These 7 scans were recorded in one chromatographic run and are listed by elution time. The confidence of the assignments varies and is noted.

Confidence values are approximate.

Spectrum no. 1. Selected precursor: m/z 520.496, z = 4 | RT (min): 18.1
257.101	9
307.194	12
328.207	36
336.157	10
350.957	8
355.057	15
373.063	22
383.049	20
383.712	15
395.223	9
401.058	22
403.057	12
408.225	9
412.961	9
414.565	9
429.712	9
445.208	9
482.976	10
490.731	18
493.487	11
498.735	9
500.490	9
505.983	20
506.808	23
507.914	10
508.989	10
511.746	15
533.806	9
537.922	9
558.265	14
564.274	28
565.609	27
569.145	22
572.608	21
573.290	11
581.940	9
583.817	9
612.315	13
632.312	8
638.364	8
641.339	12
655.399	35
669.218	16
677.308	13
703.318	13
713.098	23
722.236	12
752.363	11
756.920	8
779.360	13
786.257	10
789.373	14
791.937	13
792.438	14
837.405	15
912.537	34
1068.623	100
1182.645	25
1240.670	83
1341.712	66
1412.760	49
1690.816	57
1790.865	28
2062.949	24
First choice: unknown

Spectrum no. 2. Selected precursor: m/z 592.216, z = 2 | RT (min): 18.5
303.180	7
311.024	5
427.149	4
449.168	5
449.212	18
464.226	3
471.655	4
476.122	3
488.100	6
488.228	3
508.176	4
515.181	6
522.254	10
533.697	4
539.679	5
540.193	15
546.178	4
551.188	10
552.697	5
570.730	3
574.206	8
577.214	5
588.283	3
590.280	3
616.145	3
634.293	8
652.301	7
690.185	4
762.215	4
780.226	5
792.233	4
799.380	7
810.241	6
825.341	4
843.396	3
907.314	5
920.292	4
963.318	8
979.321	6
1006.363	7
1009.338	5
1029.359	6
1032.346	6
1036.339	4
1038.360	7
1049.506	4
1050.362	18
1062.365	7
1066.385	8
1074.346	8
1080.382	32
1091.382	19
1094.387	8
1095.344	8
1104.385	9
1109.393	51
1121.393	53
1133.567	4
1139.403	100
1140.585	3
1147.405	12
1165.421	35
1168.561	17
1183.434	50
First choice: none found

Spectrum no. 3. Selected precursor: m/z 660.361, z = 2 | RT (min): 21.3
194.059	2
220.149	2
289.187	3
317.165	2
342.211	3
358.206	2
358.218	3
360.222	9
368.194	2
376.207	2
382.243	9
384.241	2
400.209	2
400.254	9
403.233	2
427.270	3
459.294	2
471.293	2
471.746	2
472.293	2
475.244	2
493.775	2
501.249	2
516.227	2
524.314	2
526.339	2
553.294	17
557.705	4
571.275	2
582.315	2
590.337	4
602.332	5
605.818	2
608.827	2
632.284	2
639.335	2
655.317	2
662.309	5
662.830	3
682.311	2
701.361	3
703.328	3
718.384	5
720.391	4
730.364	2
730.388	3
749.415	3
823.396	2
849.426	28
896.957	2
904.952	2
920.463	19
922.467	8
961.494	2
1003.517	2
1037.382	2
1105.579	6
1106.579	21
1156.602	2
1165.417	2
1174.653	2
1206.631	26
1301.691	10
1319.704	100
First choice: IGFGNIFPNAAAK (medium)
Ions assigned: 1319.704 [precursor], 1206.631 [y12], 360.222 [y4], 718.384 [y7], 602.332 [b6], 701.361 [y7-17], 342.211 [y4-18], 289.187 [y3]

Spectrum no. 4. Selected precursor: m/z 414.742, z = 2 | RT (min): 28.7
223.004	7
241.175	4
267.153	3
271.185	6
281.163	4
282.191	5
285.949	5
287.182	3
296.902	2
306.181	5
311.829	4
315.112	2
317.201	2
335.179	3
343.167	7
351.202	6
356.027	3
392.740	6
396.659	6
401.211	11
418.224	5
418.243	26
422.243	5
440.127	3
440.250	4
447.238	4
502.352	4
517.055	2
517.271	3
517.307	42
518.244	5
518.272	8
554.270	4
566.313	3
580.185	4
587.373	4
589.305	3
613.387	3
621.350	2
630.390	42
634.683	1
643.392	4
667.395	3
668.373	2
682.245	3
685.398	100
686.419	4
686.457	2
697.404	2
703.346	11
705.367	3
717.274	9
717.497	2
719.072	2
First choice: none found

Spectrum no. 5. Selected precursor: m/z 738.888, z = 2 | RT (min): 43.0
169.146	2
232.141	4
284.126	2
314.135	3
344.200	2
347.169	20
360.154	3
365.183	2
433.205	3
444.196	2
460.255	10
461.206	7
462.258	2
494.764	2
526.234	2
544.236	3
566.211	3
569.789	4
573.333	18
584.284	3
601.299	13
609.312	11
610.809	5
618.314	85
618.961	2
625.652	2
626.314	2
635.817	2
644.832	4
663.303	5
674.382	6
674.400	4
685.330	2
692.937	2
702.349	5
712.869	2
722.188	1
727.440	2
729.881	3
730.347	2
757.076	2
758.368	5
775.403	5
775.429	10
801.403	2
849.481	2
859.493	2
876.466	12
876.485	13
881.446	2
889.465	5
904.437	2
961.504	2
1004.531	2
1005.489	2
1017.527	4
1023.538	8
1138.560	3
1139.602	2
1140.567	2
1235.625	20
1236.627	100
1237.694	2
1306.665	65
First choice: no peptide assigned

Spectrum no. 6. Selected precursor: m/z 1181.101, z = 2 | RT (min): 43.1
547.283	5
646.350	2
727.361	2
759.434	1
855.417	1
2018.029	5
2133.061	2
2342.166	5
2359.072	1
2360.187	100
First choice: no reliable match
Some peaks fit a peptide that may have been co-isolated: LNDPSSIQGGFNSGNLLVGDISR, 2+, precursor 1180.60. Ions: 547.283 [y5], 646.350 [y6], 727.361 [b7], 759.434 [y7], 855.417 [b8], 2018.029 [y20], 2133.061 [y21]

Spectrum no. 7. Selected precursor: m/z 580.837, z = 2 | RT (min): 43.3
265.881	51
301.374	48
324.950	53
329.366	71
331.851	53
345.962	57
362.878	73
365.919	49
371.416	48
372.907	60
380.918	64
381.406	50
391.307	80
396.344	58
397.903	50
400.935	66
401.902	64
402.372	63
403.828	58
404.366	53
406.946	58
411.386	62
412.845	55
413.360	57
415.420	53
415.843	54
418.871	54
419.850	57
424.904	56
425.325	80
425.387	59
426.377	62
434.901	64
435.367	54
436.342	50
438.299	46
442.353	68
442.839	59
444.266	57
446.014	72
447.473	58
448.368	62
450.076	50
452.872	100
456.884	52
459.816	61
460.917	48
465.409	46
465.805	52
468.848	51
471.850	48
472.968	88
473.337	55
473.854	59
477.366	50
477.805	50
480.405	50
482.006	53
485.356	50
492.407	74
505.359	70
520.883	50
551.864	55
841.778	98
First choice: no confident match

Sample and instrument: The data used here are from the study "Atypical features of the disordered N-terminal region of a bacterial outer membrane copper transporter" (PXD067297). Taxon: Caulobacter vibrioides NA1000. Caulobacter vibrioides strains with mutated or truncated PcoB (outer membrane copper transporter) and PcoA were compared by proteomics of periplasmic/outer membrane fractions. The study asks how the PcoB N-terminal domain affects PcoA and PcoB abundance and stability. Sample details: strain: NA1000; medium: PYE. For digestion, trypsin was used. Recorded on timsTOF Pro.